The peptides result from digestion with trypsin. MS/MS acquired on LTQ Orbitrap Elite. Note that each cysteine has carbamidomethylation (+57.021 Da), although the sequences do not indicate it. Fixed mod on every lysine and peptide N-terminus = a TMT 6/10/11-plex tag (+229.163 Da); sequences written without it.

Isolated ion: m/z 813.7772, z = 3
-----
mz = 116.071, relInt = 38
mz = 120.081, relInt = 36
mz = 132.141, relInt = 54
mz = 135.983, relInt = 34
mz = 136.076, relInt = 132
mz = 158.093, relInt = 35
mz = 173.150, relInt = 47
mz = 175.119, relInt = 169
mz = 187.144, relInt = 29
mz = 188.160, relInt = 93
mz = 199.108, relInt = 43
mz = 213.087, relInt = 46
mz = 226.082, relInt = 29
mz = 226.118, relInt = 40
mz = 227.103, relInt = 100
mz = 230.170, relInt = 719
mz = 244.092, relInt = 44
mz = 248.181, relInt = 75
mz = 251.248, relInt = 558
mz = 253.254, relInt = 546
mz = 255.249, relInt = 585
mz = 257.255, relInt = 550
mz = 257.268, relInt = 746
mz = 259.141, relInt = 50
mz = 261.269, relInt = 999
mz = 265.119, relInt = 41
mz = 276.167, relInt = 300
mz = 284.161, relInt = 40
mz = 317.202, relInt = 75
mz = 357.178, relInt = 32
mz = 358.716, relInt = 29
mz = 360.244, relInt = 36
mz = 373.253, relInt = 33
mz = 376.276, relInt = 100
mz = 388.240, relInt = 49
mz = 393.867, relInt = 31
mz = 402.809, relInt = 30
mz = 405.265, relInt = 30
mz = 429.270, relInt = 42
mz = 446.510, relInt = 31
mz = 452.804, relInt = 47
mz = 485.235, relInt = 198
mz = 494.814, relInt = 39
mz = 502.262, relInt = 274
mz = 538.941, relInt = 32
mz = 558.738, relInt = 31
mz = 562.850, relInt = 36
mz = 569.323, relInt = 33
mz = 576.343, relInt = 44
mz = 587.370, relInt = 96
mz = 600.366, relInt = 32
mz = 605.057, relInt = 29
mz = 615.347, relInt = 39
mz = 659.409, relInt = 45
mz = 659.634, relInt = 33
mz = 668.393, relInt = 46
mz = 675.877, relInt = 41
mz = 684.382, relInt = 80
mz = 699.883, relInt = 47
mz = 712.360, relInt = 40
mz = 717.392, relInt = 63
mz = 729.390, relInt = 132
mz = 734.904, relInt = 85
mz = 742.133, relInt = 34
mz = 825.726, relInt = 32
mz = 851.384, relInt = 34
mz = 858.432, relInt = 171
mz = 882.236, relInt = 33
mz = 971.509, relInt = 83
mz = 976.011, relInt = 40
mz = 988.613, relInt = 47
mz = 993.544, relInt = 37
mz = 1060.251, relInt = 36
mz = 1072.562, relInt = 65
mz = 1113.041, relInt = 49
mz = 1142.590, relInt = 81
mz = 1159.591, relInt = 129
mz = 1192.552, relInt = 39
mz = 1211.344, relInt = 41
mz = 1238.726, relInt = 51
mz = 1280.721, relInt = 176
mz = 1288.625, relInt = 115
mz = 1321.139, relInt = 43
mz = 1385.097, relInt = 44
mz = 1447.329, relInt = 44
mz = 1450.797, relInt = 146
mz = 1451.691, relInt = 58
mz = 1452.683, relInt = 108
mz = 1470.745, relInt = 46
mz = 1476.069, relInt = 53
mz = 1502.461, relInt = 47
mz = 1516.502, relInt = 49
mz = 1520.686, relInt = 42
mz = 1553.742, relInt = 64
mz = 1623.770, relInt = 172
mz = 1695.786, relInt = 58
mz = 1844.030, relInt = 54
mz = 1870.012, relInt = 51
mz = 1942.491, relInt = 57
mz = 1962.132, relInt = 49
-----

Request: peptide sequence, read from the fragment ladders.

For the precursor at m/z 813.7772 in charge state 3+, the neutral mass is 2438.310 Da.

Stepping through the y ions from the C-terminus, beginning from water plus a proton (19.018):
y1 175.119: +156.101 = R
y2 276.167: +101.048 = T
y4 502.262: +226.095 = tentatively E + P, order unknown
y5 615.347: +113.085 = L/I
y6 729.390: +114.043 = N
y7 858.432: +129.042 = E
y8 971.509: +113.077 = L/I
y9 1072.562: +101.053 = T
y10 1159.591: +87.029 = S
y11 1288.625: +129.034 = E
y12 1451.691: +163.066 = Y
y14 1623.770: +172.079 = tentatively A + T, order unknown
From the end of the y ladder to the whole peptide (MH+): 815.55 = an unassigned stretch

Take a proton (1.007) as the start and read the b series from the N-terminus:
b1 317.202: +316.195 = S with the terminal +229.16
b2 388.240: +71.038 = A
b? 988.613: +600.373 = an unassigned stretch
b? 1280.721: +292.108 = tentatively E + Y, order unknown

Given the precursor mass, the b ion at 388.240 and the y ion at 1623.770 break bonds that are 428.31 apart: tentatively A + K(+229.16), order unknown

Putting the steps together: SA[428.31 Da][172.079 Da]YESTLENL[226.095 Da]TR. This is not a full sequence. Any L could be I.

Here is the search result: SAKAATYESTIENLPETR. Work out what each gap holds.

428.31: K(tmt)A, 428.295 by calculation
172.079: AT, 172.085 by calculation
226.095: PE, 226.095 by calculation
The whole peptide comes to 2438.306 Da, against 2438.310 measured.

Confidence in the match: high
Peaks accounted for: 175.119 is y1, 276.167 is y2, 502.262 is y4, 615.347 is y5, 729.390 is y6, 858.432 is y7, 971.509 is y8, 1072.562 is y9, 1159.591 is y10, 1288.625 is y11, 1451.691 is y12, 1623.770 is y14, 317.202 is b1, 388.240 is b2, 373.253 is b3^2, 988.613 is b6, 494.814 is b6^2, 576.343 is b7^2, 1280.721 is b8, 684.382 is b9^2, 734.904 is b10^2, 158.093 is y1-NH3, 259.141 is y2-NH3, 485.235 is y4-NH3, 712.360 is y6-NH3, 675.877 is b9-NH3^2, 1450.797 is b10-H2O, 360.244 is a2, 357.178 is IEN internal, 136.076 is immonium Y, 230.170 is cleaved tag